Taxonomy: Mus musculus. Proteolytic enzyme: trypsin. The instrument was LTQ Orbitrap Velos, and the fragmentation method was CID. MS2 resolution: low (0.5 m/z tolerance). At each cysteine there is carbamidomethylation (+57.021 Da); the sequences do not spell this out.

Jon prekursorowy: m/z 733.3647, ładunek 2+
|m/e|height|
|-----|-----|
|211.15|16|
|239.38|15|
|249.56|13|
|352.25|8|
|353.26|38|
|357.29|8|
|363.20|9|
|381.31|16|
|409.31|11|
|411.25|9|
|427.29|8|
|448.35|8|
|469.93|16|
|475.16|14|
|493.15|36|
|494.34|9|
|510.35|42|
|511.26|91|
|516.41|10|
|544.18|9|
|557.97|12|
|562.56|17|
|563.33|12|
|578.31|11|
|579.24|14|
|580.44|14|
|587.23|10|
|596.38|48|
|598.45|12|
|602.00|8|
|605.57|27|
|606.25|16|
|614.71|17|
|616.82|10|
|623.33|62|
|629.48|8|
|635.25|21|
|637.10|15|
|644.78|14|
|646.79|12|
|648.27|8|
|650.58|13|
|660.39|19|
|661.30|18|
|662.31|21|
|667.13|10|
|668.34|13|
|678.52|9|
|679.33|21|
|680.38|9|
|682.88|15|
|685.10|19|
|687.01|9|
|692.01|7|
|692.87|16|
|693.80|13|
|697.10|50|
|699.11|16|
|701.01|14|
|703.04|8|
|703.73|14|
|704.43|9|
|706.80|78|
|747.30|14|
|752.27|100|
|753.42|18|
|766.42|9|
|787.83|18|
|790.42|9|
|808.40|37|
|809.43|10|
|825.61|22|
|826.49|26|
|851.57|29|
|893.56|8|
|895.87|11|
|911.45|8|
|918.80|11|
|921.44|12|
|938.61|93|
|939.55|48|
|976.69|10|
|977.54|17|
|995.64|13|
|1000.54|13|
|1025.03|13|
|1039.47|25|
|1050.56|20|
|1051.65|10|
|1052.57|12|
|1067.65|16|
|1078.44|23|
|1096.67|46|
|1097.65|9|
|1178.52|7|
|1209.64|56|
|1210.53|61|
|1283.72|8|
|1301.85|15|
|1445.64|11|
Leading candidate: QQLGTSVELEM[+31.9898]AK
Chance of being right: 0.90
Mods: dioxidation on M11
Elemental formula: C60H104N16O24S
Monoisotopic mass: 1464.7130 Da
Precursor mass error: +1.3 ppm
Intensity explained: 39%
Observed mass: 1464.715 Da
Residues whose order the peaks leave open: M11-K13
Labelled peaks: [(752.27, "y6"), (938.61, "y8"), (511.26, "b5-NH3"), (623.33, "y5"), (1209.64, "y11"), (939.55, "y8 isotope"), (1096.67, "y10"), (510.35, "y4"), (353.26, "b3-NH3"), (851.57, "y7"), (826.49, "b8-NH3"), (1039.47, "y9"), (753.42, "y6 isotope"), (1067.65, "b10-H2O"), (381.31, "y3"), (469.93, "y8 2+"), (598.45, "b6-NH3"), (409.31, "b4-H2O"), (1097.65, "y10 isotope"), (363.20, "y3-H2O"), (352.25, "b3-H2O"), (427.29, "b4")]